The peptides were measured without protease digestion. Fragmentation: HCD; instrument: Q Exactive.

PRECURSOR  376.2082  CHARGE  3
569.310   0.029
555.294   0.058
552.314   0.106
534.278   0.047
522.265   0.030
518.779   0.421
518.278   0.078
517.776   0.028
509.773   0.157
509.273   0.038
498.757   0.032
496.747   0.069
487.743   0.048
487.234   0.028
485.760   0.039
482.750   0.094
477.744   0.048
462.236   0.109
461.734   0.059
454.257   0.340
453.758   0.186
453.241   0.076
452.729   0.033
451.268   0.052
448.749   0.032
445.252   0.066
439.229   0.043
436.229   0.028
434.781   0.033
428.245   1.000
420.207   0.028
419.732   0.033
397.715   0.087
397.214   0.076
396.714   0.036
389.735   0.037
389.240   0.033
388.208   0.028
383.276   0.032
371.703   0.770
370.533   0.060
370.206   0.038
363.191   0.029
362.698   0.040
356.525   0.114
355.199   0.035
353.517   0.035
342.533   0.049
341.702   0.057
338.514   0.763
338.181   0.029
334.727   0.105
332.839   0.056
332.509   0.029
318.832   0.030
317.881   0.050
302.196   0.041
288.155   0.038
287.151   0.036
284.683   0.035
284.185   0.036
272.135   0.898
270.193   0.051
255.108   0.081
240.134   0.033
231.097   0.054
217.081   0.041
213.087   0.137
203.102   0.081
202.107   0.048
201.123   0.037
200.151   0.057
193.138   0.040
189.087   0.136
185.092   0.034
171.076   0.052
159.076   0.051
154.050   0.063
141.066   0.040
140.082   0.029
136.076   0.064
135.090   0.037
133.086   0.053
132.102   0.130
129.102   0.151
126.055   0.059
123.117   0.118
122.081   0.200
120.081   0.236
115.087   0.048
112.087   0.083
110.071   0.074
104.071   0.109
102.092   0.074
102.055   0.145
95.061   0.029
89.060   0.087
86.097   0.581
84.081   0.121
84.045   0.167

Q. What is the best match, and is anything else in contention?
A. RDFRTYRL (99%)

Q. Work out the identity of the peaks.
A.
- y6++, 428.25
- b2, 272.14
- imm(L/I), 86.10
- imm(F), 120.08
- y1, 132.10
- y4, 552.31
- imm(R-NH3), 112.09
- b2-NH3, 255.11
- imm(Y), 136.08
- p-NH3+++, 370.53
- y3, 451.27
- y2-H2O, 270.19
- y7++, 485.76
- b4++, 288.16
- p-H2O+++, 370.21
- y6-NH3++, 419.73
- b6++, 420.21

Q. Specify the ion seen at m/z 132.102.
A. Ion y1 is the peak at m/z 132.102: the last residue (L), charge 1+.

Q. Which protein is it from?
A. Serine/threonine-protein kinase PLK1 (PLK1, P53350), residues 557 to 564.

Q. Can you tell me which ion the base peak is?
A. For m/z 428.245, the assignment is y6++: the last 6 residues (FRTYRL), charge 2+.